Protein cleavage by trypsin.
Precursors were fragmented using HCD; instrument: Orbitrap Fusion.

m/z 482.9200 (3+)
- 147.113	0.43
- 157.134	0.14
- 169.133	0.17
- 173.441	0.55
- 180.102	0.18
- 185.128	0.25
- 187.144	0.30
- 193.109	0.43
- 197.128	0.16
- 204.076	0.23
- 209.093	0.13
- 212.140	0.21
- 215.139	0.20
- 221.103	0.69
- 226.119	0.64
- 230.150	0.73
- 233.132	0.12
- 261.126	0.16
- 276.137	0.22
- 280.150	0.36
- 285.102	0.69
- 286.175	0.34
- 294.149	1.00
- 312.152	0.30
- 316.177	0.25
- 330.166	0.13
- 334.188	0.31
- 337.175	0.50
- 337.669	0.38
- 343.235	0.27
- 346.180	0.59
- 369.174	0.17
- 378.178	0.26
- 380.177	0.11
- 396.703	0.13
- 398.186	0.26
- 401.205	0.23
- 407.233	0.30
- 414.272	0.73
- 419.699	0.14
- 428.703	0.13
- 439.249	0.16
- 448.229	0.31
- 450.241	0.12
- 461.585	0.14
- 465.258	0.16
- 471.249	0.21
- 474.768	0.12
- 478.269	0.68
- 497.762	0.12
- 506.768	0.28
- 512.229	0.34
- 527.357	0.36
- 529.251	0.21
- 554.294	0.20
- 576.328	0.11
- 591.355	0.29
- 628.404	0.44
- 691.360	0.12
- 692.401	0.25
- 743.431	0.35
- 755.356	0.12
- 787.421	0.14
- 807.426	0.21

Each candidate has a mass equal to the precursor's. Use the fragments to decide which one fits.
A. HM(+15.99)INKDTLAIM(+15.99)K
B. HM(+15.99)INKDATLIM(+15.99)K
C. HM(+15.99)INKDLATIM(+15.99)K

Option A, HM(+15.99)INKDTLAIM(+15.99)K. Match counts for b and y ions: 13 for A, 10 for B and 10 for C.

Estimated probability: 0.99
Fragment annotation: 147.113: y1+, 294.149: y2+, 407.233: y3+, 478.269: y4+, 591.355: y5+, 692.401: y6+, 807.426: y7+, 285.102: b2+, 398.186: b3+, 512.229: b4+, 755.356: b6+, 378.178: b6++, 428.703: b7++, 230.150: y2-CH4SO+, 276.137: y2-H2O+, 343.235: y3-CH4SO+, 414.272: y4-CH4SO+, 527.357: y5-CH4SO+, 628.404: y6-CH4SO+, 743.431: y7-CH4SO+, 221.103: b2-CH4SO+, 334.188: b3-CH4SO+, 380.177: b3-H2O+, 448.229: b4-CH4SO+, 576.328: b5-CH4SO+, 312.152: b5-NH3++, 369.174: b6-H2O++, 419.699: b7-H2O++, 461.585: precursor-CH4SO+++, 286.175: TLA internal, 330.166: DTL internal, 401.205: DTLA internal